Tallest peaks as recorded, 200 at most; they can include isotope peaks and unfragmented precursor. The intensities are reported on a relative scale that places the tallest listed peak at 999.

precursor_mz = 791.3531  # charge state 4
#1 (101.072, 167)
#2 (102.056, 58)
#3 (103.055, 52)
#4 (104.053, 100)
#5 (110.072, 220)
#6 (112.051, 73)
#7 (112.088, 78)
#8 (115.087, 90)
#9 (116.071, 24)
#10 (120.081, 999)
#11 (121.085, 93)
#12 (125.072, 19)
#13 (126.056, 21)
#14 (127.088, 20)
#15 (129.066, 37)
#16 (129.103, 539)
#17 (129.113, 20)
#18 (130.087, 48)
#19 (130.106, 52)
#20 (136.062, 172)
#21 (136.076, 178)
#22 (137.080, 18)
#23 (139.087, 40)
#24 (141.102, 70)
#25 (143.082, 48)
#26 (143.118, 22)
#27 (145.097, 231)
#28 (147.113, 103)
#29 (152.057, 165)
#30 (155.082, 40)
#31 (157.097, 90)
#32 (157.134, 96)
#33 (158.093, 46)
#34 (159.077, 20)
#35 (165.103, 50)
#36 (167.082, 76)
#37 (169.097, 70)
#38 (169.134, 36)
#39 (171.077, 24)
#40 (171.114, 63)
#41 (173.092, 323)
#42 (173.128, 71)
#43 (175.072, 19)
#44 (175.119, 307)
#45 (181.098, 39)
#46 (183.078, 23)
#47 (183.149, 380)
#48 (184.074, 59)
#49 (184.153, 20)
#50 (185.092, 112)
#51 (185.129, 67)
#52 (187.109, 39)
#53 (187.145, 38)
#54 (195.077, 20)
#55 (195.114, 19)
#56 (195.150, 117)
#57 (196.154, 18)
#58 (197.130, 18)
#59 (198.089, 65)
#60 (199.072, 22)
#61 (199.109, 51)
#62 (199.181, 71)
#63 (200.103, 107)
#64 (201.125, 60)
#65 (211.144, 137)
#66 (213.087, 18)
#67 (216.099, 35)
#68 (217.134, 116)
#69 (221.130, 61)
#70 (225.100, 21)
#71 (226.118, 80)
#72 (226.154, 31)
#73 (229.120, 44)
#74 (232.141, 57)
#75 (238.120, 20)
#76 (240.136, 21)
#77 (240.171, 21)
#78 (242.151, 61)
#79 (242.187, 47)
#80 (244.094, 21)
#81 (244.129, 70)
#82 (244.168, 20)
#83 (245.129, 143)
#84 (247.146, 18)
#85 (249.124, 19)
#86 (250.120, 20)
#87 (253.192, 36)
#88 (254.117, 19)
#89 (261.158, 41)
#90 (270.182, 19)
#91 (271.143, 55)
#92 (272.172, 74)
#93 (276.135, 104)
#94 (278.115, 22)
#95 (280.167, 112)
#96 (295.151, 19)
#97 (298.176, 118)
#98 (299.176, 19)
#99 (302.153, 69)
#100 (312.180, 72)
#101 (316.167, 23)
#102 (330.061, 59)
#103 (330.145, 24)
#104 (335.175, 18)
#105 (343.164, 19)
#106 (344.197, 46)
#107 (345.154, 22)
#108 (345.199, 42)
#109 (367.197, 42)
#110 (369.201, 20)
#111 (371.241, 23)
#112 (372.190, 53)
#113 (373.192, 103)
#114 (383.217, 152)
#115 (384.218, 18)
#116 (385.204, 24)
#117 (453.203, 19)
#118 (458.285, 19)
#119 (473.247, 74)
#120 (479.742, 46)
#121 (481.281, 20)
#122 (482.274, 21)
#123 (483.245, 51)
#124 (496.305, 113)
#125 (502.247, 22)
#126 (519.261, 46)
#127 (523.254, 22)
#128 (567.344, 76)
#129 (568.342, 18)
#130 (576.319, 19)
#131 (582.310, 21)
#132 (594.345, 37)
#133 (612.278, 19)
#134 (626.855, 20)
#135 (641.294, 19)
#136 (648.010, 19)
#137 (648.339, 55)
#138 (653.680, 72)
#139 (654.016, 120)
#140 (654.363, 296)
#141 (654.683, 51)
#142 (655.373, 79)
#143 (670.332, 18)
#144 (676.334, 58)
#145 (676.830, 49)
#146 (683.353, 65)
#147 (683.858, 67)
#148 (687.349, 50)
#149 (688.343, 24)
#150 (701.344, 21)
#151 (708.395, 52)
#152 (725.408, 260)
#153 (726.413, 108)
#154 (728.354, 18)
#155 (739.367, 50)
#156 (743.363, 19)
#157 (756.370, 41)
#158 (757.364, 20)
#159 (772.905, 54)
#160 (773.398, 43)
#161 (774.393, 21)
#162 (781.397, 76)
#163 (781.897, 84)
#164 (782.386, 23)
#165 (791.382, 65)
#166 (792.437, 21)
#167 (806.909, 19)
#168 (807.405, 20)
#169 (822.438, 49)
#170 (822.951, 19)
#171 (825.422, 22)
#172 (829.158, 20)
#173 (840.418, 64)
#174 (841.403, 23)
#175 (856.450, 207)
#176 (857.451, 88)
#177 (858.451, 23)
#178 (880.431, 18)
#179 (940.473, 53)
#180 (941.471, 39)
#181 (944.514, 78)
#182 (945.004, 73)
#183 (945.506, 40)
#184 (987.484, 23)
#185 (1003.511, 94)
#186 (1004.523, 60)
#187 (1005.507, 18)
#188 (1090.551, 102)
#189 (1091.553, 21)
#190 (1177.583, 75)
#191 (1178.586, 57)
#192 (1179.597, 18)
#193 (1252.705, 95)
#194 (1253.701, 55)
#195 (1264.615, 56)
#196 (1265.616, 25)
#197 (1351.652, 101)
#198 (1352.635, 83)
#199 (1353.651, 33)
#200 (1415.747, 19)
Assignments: -
Peptide candidates: unknown

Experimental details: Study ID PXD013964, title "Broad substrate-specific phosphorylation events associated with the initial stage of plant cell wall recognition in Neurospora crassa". Sample origin: Neurospora crassa. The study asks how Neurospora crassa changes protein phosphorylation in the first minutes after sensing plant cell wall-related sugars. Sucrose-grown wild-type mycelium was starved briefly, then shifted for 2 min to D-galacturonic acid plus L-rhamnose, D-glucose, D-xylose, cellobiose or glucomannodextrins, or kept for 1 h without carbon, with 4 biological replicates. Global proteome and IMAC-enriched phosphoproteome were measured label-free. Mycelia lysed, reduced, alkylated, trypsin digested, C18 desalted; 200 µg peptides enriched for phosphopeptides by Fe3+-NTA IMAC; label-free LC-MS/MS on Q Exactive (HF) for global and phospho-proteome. Sample conditions: strain: FGSC 2489; genotype: wild type; medium: Vogel's salts, pre-grown on 2% sucrose; treatment: D-xylose; dose: 2 mM; time: 2 minute; extract: IMAC phosphopeptide enrichment.